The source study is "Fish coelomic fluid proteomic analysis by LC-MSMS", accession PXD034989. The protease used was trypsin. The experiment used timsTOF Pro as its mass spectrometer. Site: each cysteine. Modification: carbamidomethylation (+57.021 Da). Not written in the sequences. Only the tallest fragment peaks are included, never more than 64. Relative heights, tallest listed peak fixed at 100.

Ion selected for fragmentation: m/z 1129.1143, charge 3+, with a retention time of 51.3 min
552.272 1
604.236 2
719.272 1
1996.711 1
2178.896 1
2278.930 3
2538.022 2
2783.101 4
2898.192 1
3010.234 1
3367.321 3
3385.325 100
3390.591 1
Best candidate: SCQDIDECVTSTHSCSESESCFNIQGGYK (confidence 0.90)
Elemental formula: C134H205N39O56S4
Mass error: -1.9 ppm
Cleavages seen: 7 of 28
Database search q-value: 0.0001
Neutral mass: 3384.321 Da
Residues whose order the peaks leave open: S1-Q3, D4-I5, C8-V9, T10-E17, S18-I24, Q25-K29
Ions assigned:
552.272 1 y5
604.236 2 b5
719.272 1 b6
1996.711 1 b17
2178.896 1 ?
2278.930 3 y20
2538.022 2 y22
2783.101 4 ?
2898.192 1 ?
3010.234 1 y26
3367.321 3 ?
3385.325 100 precursor
3390.591 1 ?